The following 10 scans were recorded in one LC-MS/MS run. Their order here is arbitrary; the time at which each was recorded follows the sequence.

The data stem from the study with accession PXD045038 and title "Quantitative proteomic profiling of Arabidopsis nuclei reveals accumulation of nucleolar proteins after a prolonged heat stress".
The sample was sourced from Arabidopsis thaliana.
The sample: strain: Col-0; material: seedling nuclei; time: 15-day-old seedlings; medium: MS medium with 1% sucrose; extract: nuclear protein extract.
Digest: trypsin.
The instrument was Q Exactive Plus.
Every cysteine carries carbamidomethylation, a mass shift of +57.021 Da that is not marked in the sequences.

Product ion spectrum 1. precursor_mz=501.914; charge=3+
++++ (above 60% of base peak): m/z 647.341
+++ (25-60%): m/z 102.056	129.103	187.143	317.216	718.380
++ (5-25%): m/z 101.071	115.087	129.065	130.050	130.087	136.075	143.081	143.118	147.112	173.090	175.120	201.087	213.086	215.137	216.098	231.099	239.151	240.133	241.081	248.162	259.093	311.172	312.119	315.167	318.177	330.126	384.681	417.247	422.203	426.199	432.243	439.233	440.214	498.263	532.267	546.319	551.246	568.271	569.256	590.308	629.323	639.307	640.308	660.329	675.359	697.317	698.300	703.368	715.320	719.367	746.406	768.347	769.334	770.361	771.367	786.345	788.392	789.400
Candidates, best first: {"QKAEEEAAGSADGLK": "high, 99%"}
Fragment assignments: 101.071 is a(1), 102.056 is imm. E, 115.087 is int(AA-CO), 129.065 is int(AG), 129.103 is y(1)-H2O, 130.087 is y(1)-NH3, 143.081 is int(AA), 147.112 is y(1), 173.090 is int(AE-CO), 201.087 is int(AE), 216.098 is int(AGS), 239.151 is b(2)-H2O, 240.133 is b(2)-NH3, 241.081 is int(EE-H2O), 259.093 is int(EE), 311.172 is b(3)-NH3, 312.119 is int(AEE-H2O), 315.167 is y(7)-H2O++, 317.216 is y(3), 330.126 is int(AEE), 384.681 is b(7)-H2O++, 432.243 is y(4), 439.233 is b(4)-H2O, 440.214 is b(4)-NH3, 568.271 is b(5)-H2O, 569.256 is b(5)-NH3, 590.308 is y(6), 629.323 is y(7)-H2O, 647.341 is y(7), 697.317 is b(6)-H2O, 698.300 is b(6)-NH3, 715.320 is b(6), 718.380 is y(8), 768.347 is b(7)-H2O, 769.334 is b(7)-NH3, 786.345 is b(7), 789.400 is y(9)
RT (min): 12.1

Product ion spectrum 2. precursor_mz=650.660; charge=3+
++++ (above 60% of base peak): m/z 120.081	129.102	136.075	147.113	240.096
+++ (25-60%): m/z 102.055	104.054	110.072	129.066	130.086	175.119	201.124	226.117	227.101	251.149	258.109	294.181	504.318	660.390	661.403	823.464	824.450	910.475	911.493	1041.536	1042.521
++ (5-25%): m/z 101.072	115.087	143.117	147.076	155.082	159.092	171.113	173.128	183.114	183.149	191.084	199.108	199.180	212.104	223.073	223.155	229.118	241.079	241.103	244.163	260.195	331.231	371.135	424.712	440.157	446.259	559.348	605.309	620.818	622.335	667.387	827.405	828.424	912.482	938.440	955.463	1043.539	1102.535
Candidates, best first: {"HLKENPEFQCYPIFK": "high, 99%"}
Fragment assignments: 101.072 is imm. Q, 102.055 is imm. E, 110.072 is imm. H, 120.081 is imm. F, 129.102 is y(1)-H2O, 130.086 is y(1)-NH3, 136.075 is imm. Y, 147.113 is y(1), 223.155 is a(2), 251.149 is b(2), 294.181 is y(2), 424.712 is b(7)++, 504.318 is y(4), 605.309 is b(5)-NH3, 622.335 is b(5), 667.387 is y(5), 827.405 is y(6), 938.440 is y(7)-NH3, 955.463 is y(7), 1102.535 is y(8)
RT (min): 31.9

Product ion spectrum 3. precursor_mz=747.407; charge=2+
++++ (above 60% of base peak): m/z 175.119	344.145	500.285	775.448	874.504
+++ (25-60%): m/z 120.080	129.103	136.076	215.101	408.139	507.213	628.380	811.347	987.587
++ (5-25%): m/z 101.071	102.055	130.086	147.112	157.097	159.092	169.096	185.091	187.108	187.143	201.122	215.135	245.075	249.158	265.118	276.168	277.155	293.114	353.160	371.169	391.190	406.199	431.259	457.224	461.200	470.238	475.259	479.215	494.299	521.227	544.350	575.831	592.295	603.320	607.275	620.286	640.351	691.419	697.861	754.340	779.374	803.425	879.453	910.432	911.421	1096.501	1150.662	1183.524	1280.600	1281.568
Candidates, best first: {"VDEYIVFKPLDR": "high, 99%"}
Fragment assignments: 102.055 is imm. E, 120.080 is imm. F, 136.076 is imm. Y, 175.119 is y(1), 187.108 is a(2), 215.101 is b(2), 245.075 is int(DE), 249.158 is int(YI-CO), 265.118 is int(EY-CO), 276.168 is int(FK), 277.155 is int(YI), 293.114 is int(EY), 344.145 is b(3), 408.139 is int(DEY), 494.299 is y(8)++, 500.285 is y(4), 507.213 is b(4), 575.831 is y(9)++, 592.295 is a(5), 620.286 is b(5), 628.380 is y(5), 640.351 is y(10)++, 697.861 is y(11)++, 775.448 is y(6), 874.504 is y(7), 987.587 is y(8), 1150.662 is y(9)
RT (min): 39.5

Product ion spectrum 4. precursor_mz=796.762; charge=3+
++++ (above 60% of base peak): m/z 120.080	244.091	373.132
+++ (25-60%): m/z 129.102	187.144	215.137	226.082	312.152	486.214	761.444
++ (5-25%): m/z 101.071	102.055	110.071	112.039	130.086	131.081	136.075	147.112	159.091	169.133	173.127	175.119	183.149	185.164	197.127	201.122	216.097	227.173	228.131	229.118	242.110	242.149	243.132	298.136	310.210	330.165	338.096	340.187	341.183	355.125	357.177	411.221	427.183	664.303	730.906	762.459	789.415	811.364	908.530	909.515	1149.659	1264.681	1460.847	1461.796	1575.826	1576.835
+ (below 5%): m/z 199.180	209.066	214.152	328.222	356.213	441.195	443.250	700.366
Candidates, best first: {"(+42.01)-SNELLTIDPVDLQFPFELKK": "high, 99%"}
Fragment assignments: 101.071 is imm. Q, 102.055 is a(1), 120.080 is imm. F, 129.102 is y(1)-H2O, 130.086 is y(1)-NH3, 147.112 is y(1), 169.133 is int(PV-CO), 187.144 is int(LT-CO), 197.127 is int(PV), 199.180 is int(LL-CO), 201.122 is int(ID-CO), 214.152 is int(LQ-CO), 215.137 is int(LT), 216.097 is a(2), 226.082 is b(2)-H2O, 227.173 is int(LL), 229.118 is int(ID), 242.149 is int(LQ), 243.132 is int(EL), 244.091 is b(2), 310.210 is int(LLT-H2O), 312.152 is int(DPV), 328.222 is int(LLT), 330.165 is int(TID), 355.125 is b(3)-H2O, 356.213 is int(ELL), 373.132 is b(3), 486.214 is b(4), 730.906 is y(12)++, 761.444 is y(6), 1149.659 is y(9), 1264.681 is y(10), 1575.826 is y(13), 1576.835 is y(13) isotope
RT (min): 74.1

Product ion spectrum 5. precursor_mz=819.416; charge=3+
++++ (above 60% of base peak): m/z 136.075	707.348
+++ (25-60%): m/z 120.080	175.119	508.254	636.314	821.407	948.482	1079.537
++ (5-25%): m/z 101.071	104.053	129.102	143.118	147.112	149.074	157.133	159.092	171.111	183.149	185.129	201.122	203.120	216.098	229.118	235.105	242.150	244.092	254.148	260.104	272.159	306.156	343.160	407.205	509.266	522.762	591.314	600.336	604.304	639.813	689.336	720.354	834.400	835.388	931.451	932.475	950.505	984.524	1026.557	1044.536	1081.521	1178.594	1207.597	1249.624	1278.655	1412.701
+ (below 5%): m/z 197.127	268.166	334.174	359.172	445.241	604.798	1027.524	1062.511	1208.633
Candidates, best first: {"LASYGVENPIYAVMQLAQTTMR": "high, 99%"}
Fragment assignments: 101.071 is imm. Q, 104.053 is imm. M, 136.075 is imm. Y, 143.118 is int(AV-CO), 157.133 is a(2), 171.111 is int(AV), 175.119 is y(1), 185.129 is b(2), 201.122 is int(VE-CO), 216.098 is int(EN-CO), 229.118 is int(VE), 242.150 is int(QL), 244.092 is int(EN), 254.148 is b(3)-H2O, 260.104 is int(MQ), 272.159 is b(3), 306.156 is y(2), 334.174 is int(YAV), 343.160 is int(VEN), 359.172 is int(VMQ), 407.205 is y(3), 445.241 is int(PIYA), 508.254 is y(4), 591.314 is b(6), 636.314 is y(5), 689.336 is y(6)-H2O, 707.348 is y(6), 720.354 is b(7), 834.400 is b(8), 931.451 is b(9), 948.482 is y(8), 1027.524 is b(10)-NH3, 1044.536 is b(10), 1062.511 is y(9)-NH3, 1079.537 is y(9), 1178.594 is y(10), 1207.597 is b(11), 1249.624 is y(11), 1278.655 is b(12), 1412.701 is y(12)
RT (min): 85.0

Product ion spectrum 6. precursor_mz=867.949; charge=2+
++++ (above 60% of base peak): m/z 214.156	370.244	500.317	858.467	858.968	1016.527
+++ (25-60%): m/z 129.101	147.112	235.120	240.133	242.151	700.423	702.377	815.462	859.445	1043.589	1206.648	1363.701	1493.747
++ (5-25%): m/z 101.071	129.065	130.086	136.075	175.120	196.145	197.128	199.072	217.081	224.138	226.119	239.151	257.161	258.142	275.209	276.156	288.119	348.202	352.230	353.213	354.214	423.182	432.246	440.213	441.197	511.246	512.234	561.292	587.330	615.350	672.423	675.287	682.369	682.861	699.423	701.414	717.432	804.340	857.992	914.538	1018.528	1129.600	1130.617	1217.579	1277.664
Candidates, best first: {"QISEAYEVLSDPQKK": "high, 99%"}
Fragment assignments: 101.071 is a(1), 129.101 is y(1)-H2O, 130.086 is y(1)-NH3, 136.075 is imm. Y, 147.112 is y(1), 214.156 is a(2), 224.138 is b(2)-H2O, 242.151 is b(2), 275.209 is y(2), 288.119 is int(SEA), 354.214 is int(PQK), 440.213 is b(4)-H2O, 441.197 is b(4)-NH3, 500.317 is y(4), 511.246 is b(5)-H2O, 512.234 is b(5)-NH3, 615.350 is y(5), 675.287 is b(6)-NH3, 702.377 is y(6), 804.340 is b(7)-NH3, 815.462 is y(7), 859.445 is prec-NH3++, 914.538 is y(8), 1043.589 is y(9), 1206.648 is y(10), 1217.579 is b(11)-H2O, 1277.664 is y(11), 1493.747 is y(13)
Probably mixed in: QKLPHLPGTSIEGVEK (2+, m/z 866.99): 257.161 is b(2), 276.156 is y(2), 370.244 is b(3), 432.246 is y(4), 561.292 is y(5), 1016.527 is y(10)
RT (min): 26.2

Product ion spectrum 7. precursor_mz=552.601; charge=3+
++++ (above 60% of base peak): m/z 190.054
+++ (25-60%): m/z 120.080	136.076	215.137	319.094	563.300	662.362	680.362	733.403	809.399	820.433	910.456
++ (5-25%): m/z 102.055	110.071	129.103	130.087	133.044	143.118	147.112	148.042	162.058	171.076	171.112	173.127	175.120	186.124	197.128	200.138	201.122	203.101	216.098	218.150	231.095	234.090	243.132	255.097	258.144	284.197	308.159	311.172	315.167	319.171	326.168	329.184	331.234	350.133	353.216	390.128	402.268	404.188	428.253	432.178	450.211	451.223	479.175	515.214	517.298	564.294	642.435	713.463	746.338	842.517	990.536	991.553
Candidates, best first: {"(+42.01)-M(+15.99)EITNVTEYDAIAK": "high, 99%"}
Fragment assignments: 102.055 is imm. E, 129.103 is y(1)-H2O, 130.087 is y(1)-NH3, 136.076 is imm. Y, 147.112 is y(1), 162.058 is a(1), 190.054 is b(1), 197.128 is int(IT-H2O), 200.138 is y(2)-H2O, 201.122 is y(2)-NH3, 215.137 is int(IT), 216.098 is int(TN), 218.150 is y(2), 243.132 is int(EI), 255.097 is b(2)-CH4SO, 311.172 is int(ITN-H2O), 315.167 is int(TNV), 319.094 is b(2), 329.184 is int(ITN), 331.234 is y(3), 350.133 is int(YDA), 402.268 is y(4), 404.188 is a(3), 428.253 is int(ITNV), 432.178 is b(3), 479.175 is int(EYDA), 515.214 is b(4)-H2O, 517.298 is y(5), 662.362 is y(6)-H2O, 680.362 is y(6), 746.338 is b(6), 809.399 is y(7), 910.456 is y(8)
RT (min): 40.9

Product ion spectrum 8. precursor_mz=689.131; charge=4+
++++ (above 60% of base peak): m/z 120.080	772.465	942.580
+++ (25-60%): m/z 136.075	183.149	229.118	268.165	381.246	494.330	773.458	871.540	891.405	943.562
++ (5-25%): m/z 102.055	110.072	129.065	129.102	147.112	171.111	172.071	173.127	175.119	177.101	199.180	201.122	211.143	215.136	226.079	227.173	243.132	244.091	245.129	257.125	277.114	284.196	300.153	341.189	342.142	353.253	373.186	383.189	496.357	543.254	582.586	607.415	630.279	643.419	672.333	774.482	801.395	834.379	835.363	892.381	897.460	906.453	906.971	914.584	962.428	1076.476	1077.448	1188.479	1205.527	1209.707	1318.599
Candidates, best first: {"LRLLFEVAPLGLLIENAGGFSSDGHK": "high, 99%"}
Fragment assignments: 102.055 is imm. E, 110.072 is imm. H, 120.080 is imm. F, 129.065 is int(AG), 129.102 is y(1)-H2O, 147.112 is y(1), 171.111 is int(VA), 183.149 is int(PL-CO), 199.180 is int(LL-CO), 201.122 is int(EV-CO), 211.143 is int(PL), 215.136 is int(IE-CO), 226.079 is int(EN-H2O), 227.173 is int(LL), 229.118 is int(EV), 243.132 is int(IE), 244.091 is int(EN), 268.165 is int(VAP), 284.196 is int(LGL), 300.153 is int(EVA), 341.189 is y(3), 381.246 is int(VAPL), 494.330 is int(PLGLL), 496.357 is b(4), 543.254 is y(5), 607.415 is int(PLGLLI), 630.279 is y(6), 643.419 is b(5), 772.465 is b(6), 801.395 is y(16)++, 834.379 is y(8), 871.540 is b(7), 891.405 is y(9), 897.460 is y(18)-H2O++, 906.453 is y(18)++, 914.584 is a(8), 942.580 is b(8), 962.428 is y(10), 1076.476 is y(11), 1188.479 is y(12)-NH3, 1205.527 is y(12), 1318.599 is y(13)
RT (min): 74.1

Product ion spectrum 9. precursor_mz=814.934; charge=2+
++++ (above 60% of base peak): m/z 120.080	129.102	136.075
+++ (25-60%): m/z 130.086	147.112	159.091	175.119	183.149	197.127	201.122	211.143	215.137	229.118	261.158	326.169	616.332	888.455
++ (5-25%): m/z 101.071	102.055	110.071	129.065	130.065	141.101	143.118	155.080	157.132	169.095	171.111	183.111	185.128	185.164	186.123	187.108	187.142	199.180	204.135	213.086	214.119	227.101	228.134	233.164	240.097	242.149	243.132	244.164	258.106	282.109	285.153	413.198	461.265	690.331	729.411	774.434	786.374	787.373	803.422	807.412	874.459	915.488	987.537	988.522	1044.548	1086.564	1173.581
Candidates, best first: {"LTEQLEWLPDSLGK": "high, 99%"}
Fragment assignments: 101.071 is imm. Q, 102.055 is imm. E, 129.102 is y(1)-H2O, 130.086 is y(1)-NH3, 147.112 is y(1), 159.091 is imm. W, 186.123 is y(2)-H2O, 187.108 is y(2)-NH3, 187.142 is a(2), 197.127 is b(2)-H2O, 204.135 is y(2), 215.137 is b(2), 326.169 is b(3)-H2O, 413.198 is int(LPDS), 616.332 is y(6), 729.411 is y(7), 915.488 is y(8), 1044.548 is y(9)
RT (min): 50.7

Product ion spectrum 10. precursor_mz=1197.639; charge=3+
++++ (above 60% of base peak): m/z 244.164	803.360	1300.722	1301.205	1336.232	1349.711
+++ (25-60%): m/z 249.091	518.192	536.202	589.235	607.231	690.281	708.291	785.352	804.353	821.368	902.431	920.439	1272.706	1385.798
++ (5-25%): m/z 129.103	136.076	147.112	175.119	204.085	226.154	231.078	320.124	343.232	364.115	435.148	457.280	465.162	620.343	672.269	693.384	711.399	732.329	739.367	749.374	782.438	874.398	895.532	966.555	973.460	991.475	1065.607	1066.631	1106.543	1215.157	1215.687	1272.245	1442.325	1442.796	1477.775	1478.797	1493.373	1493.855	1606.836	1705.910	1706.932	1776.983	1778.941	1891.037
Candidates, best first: {"ATM(+15.99)TDATLVAGPTLTGLALAVEKPGSFIVEYNVPK": "high, 98%"}
Fragment assignments: 129.103 is y(1)-H2O, 136.076 is imm. Y, 147.112 is y(1), 226.154 is y(2)-H2O, 231.078 is int(TM(+15.99)-H2O), 244.164 is y(2), 249.091 is int(TM(+15.99)), 320.124 is b(3), 343.232 is y(3), 364.115 is int(M(+15.99)TD), 457.280 is y(4), 465.162 is int(TM(+15.99)TD), 518.192 is b(5)-H2O, 536.202 is b(5), 589.235 is b(6)-H2O, 607.231 is b(6), 620.343 is y(5), 690.281 is b(7)-H2O, 708.291 is b(7), 749.374 is y(6), 803.360 is b(8)-H2O, 821.368 is b(8), 902.431 is b(9)-H2O, 920.439 is b(9), 973.460 is b(10)-H2O, 991.475 is b(10), 1215.157 is y(23)-NH3++, 1300.722 is y(25)++, 1336.232 is y(26)++, 1349.711 is y(12), 1385.798 is y(27)++, 1442.325 is y(28)++, 1477.775 is b(30)-NH3++, 1606.836 is y(14), 1705.910 is y(15), 1776.983 is y(16)
RT (min): 69.4